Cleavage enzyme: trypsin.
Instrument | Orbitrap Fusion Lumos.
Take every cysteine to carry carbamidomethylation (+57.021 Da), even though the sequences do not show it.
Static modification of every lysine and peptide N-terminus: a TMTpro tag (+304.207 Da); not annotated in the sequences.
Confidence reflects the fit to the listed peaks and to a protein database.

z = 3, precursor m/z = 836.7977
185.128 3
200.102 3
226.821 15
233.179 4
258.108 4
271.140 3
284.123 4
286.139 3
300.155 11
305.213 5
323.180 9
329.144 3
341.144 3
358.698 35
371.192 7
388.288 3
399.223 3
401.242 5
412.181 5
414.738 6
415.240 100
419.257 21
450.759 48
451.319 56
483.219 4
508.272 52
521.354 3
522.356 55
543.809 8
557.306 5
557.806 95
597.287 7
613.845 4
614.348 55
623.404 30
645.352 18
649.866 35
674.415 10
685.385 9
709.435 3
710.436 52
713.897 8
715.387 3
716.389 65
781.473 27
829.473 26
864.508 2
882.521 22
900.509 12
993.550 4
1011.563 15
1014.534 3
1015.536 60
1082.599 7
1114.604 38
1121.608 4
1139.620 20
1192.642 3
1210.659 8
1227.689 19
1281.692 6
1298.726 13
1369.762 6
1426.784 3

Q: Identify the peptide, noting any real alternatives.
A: NPEAIADVIAAGAETASTAK
Posterior probability: 0.99

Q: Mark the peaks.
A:
716.389 b4
1015.536 b7
451.319 y1
522.356 y2
710.436 y4
1114.604 b8
623.404 y3
781.473 y5
829.473 b5
882.521 y6
419.257 b1
1139.620 y9
1227.689 b9
645.352 b3
1011.563 y7
1298.726 b10
900.509 b6
300.155 internal-IAD
1210.659 y10
1082.599 y8
371.192 internal-AIAD
597.287 internal-PEAIAD
1281.692 y11
1369.762 b11
305.213 intact tag
993.550 y7-H2O
1121.608 y9-H2O
258.108 internal-GAE
329.144 internal-AGAE
286.139 internal-ADV
271.140 internal-AAGA
1192.642 y10-H2O
185.128 internal-AI
200.102 internal-AAG
1426.784 b12
399.223 internal-IADV
864.508 y6-H2O

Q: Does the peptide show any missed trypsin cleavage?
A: Zero missed sites.

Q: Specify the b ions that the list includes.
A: b1, b3, b4, b5, b6, b7, b8, b9, b10, b11 and b12.